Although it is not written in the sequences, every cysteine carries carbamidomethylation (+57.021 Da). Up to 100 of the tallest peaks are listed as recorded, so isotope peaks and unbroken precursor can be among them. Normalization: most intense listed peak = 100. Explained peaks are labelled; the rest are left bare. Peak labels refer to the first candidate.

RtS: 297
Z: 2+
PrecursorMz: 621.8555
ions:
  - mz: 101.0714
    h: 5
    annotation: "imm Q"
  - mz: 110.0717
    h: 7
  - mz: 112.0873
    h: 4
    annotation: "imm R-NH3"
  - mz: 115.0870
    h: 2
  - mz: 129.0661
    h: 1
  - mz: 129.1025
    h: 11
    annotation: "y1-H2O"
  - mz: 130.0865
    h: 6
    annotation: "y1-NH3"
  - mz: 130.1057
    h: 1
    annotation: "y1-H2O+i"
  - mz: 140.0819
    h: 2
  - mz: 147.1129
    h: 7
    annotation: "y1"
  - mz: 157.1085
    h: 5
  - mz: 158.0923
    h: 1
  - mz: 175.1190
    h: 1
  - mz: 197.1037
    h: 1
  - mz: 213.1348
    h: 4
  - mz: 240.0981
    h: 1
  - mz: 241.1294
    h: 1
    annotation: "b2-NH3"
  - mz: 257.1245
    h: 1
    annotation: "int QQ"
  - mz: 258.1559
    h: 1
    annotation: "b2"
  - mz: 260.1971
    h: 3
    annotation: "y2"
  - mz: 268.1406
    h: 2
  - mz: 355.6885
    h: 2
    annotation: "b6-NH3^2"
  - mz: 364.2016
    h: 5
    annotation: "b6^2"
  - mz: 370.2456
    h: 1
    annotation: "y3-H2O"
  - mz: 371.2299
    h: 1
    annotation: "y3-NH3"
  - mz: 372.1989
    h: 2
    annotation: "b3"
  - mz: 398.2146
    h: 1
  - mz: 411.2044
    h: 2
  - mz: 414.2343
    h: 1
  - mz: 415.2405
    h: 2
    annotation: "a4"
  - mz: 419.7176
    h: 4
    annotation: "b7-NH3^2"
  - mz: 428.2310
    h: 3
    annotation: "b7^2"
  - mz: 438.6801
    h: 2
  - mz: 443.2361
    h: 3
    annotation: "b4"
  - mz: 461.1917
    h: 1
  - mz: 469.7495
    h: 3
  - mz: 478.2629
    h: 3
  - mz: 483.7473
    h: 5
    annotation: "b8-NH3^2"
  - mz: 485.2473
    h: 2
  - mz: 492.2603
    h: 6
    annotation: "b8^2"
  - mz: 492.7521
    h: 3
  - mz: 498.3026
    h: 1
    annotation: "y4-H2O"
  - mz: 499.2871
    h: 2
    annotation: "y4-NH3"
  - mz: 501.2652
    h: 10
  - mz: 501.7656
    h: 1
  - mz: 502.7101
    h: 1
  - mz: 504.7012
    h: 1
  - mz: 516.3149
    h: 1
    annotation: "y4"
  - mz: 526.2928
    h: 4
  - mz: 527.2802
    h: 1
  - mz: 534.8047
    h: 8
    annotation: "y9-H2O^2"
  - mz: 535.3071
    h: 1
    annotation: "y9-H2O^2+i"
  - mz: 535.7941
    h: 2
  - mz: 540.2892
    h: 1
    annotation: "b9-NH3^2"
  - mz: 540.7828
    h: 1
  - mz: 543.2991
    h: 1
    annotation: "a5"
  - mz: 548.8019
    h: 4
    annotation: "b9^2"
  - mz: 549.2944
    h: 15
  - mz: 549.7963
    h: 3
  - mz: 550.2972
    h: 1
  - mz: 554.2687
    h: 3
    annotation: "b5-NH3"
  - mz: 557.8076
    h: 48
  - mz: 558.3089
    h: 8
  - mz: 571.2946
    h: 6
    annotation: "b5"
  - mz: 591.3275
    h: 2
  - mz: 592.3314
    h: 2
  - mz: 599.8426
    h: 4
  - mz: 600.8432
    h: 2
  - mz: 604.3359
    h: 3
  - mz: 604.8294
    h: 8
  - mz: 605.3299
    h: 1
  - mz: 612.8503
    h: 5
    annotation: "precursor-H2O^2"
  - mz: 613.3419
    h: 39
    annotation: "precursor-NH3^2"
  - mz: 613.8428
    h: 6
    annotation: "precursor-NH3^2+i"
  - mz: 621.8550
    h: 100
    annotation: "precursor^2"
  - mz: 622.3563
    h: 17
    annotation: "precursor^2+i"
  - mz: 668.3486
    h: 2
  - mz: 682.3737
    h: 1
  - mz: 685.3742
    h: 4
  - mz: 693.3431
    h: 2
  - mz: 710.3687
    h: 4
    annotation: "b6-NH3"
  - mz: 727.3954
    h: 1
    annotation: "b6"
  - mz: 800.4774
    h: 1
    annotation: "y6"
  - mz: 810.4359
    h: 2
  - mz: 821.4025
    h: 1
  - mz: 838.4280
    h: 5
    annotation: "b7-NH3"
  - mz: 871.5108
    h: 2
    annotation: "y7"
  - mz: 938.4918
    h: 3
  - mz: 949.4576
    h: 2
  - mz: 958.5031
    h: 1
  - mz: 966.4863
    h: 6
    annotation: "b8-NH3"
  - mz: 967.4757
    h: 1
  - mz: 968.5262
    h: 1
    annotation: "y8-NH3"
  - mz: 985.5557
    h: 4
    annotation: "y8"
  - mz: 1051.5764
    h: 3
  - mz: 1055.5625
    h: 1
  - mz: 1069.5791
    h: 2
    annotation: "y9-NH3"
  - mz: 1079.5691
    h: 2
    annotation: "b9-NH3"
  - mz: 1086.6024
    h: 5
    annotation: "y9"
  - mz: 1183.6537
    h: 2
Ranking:
* RTNAQRQQIK	secure
Molecular formula: C50H91N21O16
Mass error: +0.9 ppm
Matched intensity: 61%
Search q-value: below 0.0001
Species: Mus musculus
Observed mass: 1241.696 Da

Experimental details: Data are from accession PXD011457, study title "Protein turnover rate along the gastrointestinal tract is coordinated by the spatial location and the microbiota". The sample originates from Mus musculus. Sample details: fraction: SAX fraction pH 11. Proteins were digested with trypsin. Acquired with HCD fragmentation.